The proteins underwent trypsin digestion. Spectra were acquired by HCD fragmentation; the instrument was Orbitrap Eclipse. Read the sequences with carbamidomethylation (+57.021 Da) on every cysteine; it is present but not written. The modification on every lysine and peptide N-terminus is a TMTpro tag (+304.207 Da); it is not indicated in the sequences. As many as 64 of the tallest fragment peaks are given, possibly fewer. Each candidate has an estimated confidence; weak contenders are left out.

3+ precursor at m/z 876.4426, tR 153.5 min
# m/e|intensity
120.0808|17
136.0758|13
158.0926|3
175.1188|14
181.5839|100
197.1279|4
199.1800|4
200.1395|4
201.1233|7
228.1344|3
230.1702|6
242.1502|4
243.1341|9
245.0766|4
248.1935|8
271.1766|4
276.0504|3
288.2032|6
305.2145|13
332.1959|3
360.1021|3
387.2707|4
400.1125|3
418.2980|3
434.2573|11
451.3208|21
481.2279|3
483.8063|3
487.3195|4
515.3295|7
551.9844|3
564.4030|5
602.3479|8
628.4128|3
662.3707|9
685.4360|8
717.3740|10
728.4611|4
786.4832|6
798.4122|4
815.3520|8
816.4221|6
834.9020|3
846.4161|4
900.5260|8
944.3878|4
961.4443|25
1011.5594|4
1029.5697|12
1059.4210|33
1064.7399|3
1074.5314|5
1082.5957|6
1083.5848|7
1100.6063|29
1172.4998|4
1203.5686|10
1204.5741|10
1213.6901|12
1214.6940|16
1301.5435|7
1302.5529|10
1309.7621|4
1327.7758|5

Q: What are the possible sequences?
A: S(ph)LDDEDLELIAENTGIQVIR (confidence 0.98)

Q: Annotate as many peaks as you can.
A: 175.1188 is y1 +R | 288.2032 is y2 +I | 387.2707 is y3 +V | 515.3295 is y4 +Q | 628.4128 is y5 +I | 685.4360 is y6 +G | 786.4832 is y7 +T | 900.5260 is y8 +N | 1029.5697 is y9 +E | 1100.6063 is y10 +A | 1213.6901 is y11 +I | 815.3520 is b4 | 944.3878 is b5 +E | 1059.4210 is b6 +D | 1172.4998 is b7 +L | 1301.5435 is b8 +E | 158.0926 is y1-NH3 | 271.1766 is y2-NH3 | 1011.5594 is y9-H2O | 1082.5957 is y10-H2O | 1083.5848 is y10-NH3 | 487.3195 is b2-H3PO4 | 602.3479 is b3-H3PO4 | 717.3740 is b4-H3PO4 | 846.4161 is b5-H3PO4 | 961.4443 is b6-H3PO4 | 1074.5314 is b7-H3PO4 | 1203.5686 is b8-H3PO4 | 200.1395 is int. QV-CO | 228.1344 is int. QV | 242.1502 is int. IQ | 243.1341 is int. LE | 245.0766 is int. DE | 360.1021 is int. DDE | 305.2145 is cleaved tag | 1204.5741 is b8-H3PO4 iso1 | 1214.6940 is y11 iso1 | 1302.5529 is b8 iso1

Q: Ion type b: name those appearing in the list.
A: b4, b5, b6, b7 and b8.

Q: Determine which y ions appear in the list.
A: y1, y2, y3, y4, y5, y6, y7, y8, y9, y10 and y11.